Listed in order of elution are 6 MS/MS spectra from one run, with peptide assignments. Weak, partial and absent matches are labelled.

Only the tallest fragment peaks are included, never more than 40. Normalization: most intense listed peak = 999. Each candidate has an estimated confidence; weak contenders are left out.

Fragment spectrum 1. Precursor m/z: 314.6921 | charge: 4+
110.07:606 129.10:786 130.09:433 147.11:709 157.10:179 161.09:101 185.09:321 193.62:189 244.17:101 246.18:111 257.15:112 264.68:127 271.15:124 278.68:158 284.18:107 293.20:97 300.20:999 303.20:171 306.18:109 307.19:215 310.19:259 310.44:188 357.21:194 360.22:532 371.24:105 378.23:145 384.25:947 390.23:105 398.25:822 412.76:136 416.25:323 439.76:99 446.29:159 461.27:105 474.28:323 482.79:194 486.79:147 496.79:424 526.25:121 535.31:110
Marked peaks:
- 147.11: y1 +K
- 246.18: y2 +V
- 303.20: y3 +G
- 360.22: y4 +G
- 461.27: y5 +T
- 278.68: b5²⁺
- 398.25: b8²⁺ +APA
- 129.10: y1-H2O
- 130.09: y1-NH3
- 306.18: y7-H2O²⁺
- 439.76: b9-H2O²⁺
- 496.79: b11-H2O²⁺
- 310.19: prec-H2O⁴⁺
- 310.44: prec-H2O⁴⁺ isotope
Candidate peptides: {"AARK[+42.0470]SAPATGGVK": "80%"}

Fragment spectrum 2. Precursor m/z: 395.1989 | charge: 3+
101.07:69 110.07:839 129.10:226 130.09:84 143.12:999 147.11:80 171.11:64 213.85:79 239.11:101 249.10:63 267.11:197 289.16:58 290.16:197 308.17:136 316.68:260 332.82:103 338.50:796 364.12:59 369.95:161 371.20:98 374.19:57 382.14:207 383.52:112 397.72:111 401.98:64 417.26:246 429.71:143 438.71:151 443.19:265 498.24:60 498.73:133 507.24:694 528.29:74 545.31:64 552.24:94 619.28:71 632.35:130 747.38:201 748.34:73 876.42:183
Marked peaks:
- 147.11: y1 +K
- 417.26: y3 +NR
- 545.31: y4 +Q
- 632.35: y5 +S
- 316.68: y5²⁺
- 747.38: y6 +D
- 374.19: y6²⁺
- 876.42: y7 +E
- 438.71: y7²⁺
- 507.24: y8²⁺ +H
- 338.50: y8³⁺
- 171.11: b2 +GI
- 308.17: b3 +H
- 552.24: b5 +ED
- 129.10: y1-H2O
- 130.09: y1-NH3
- 528.29: y4-NH3
- 429.71: y7-H2O²⁺
- 498.24: y8-H2O²⁺
- 498.73: y8-NH3²⁺
- 290.16: b3-H2O
- 143.12: a2
- 239.11: int. HE-CO
- 249.10: int. HE-H2O
- 267.11: int. HE
- 364.12: int. HED-H2O
- 382.14: int. HED
- 101.07: Q immonium
- 110.07: H immonium
Candidate peptides: {"GIHEDSQNRK": "99%"}
Modified residues: none | Monoisotopic mass: 1182.5741 Da | Protein: Heat shock protein HSP 90-alpha (Hsp90aa1, P07901) | Location: 449-458 | Order not fixed by the main ion series: G1-I2, N8-R9

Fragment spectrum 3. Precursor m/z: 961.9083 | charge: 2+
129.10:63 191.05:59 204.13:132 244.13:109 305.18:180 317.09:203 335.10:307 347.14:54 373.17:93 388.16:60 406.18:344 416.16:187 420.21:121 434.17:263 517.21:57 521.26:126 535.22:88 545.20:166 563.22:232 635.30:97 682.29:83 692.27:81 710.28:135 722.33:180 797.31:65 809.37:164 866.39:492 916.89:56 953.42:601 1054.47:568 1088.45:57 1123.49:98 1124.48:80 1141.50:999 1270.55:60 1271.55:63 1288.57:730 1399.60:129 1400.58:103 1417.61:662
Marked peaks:
- 204.13: y2 +GK
- 420.21: y4 +ES
- 682.29: b5
- 129.10: y1-H2O
Candidate peptides: {"QEFYNISSSDSEDESGK as its M+1 isotope": "55%"}

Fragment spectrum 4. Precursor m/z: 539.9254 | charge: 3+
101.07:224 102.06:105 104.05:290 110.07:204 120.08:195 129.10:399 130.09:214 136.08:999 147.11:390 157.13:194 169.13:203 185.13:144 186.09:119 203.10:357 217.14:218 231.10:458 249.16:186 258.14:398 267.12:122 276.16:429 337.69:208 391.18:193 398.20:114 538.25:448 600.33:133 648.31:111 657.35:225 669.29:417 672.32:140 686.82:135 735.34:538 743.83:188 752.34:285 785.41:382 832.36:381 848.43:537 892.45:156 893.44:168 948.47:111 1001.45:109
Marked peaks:
- 147.11: y1 +K
- 276.16: y2 +E
- 391.18: y3 +D
- 538.25: y4 +F
- 669.29: y5 +M
- 832.36: y6 +Y
- 686.82: y11²⁺
- 752.34: y12²⁺ +M
- 600.33: b5
- 657.35: b6 +G
- 785.41: b7 +Q
- 948.47: b8 +Y
- 129.10: y1-H2O
- 130.09: y1-NH3
- 258.14: y2-H2O
- 743.83: y12-NH3²⁺
- 217.14: a2
- 186.09: int. QG
- 101.07: Q immonium
- 102.06: E immonium
- 104.05: M immonium
- 120.08: F immonium
- 136.08: Y immonium
Candidate peptides: {"IMRAQGQYMFDEK as its M+1 isotope": "99%"}
Modified residues: none | Monoisotopic mass: 1615.7487 Da | Protein: Ethanolamine-phosphate phospho-lyase (Etnppl, Q8BWU8) | Location: 33-45 | Order not fixed by the main ion series: R3-Q5

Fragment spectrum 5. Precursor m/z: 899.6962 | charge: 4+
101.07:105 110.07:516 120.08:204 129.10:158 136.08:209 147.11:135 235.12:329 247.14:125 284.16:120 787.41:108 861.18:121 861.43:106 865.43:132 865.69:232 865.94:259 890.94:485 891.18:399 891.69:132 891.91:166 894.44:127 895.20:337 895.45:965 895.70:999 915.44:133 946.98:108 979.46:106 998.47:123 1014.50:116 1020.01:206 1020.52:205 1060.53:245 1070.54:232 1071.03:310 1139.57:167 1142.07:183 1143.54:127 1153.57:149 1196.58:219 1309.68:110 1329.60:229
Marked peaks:
- 946.98: y16²⁺
- 1071.03: y18²⁺ +TF
- 1139.57: y19²⁺ +H
- 1196.58: y20²⁺ +N
- 1309.68: y22²⁺ +LL
- 1153.57: y30³⁺
- 865.43: y30⁴⁺
- 235.12: b2 +HP
- 895.20: prec-H2O⁴⁺
- 895.45: prec-NH3⁴⁺
- 101.07: Q immonium
- 110.07: H immonium
- 120.08: F immonium
- 865.69: y30⁴⁺ isotope
- 865.94: y30⁴⁺ 2nd isotope
- 895.70: prec-NH3⁴⁺ isotope
Candidate peptides: {"HPNGTQETILLNHTFN[+0.9840]ETQIEWFRAGSALNR": "20%", "HPN[+0.9840]GTQETILLNHTFNETQIEWFRAGSALNR": "15%", "HPNGTQETILLNHTFNETQIEWFRAGSALN[+0.9840]R": "10%", "HPNGTQETILLN[+0.9840]HTFNETQIEWFRAGSALNR": "5%"}

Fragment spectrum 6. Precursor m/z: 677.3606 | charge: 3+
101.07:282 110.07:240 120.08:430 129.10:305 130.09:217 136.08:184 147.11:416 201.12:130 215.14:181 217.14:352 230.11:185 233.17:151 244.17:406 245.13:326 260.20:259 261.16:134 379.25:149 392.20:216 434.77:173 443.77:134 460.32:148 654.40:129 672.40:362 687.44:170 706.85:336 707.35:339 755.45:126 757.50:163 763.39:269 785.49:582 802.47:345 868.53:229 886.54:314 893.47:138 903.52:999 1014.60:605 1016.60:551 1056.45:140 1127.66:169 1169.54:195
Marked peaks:
- 147.11: y1 +K
- 244.17: y2 +P
- 706.85: y14²⁺
- 763.39: y15²⁺ +L
- 893.47: y17²⁺ +FL
- 245.13: b2 +ML
- 392.20: b3 +F
- 129.10: y1-H2O
- 130.09: y1-NH3
- 707.35: b14-NH3²⁺
- 217.14: a2
- 101.07: Q immonium
- 120.08: F immonium
Candidate peptides: {"MLFLLGAD[-18.0106]GGCITRQDLPK": "15%", "MLFLLGADGGCITRQD[-18.0106]LPK": "15%", "MLFLLGADGGCIT[-18.0106]RQDLPK": "10%"}

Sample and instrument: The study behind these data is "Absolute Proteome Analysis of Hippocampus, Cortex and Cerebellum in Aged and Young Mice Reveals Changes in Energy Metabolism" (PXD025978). Sample organism: Mus musculus. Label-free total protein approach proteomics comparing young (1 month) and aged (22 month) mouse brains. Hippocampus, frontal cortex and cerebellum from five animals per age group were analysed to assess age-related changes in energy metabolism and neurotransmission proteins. Experimental condition: strain: C57BL/10J; extract: SDS lysate, MED FASP LysC and trypsin digest. The proteins had been digested by trypsin. Spectra from Q Exactive HF, fragmentation method HCD.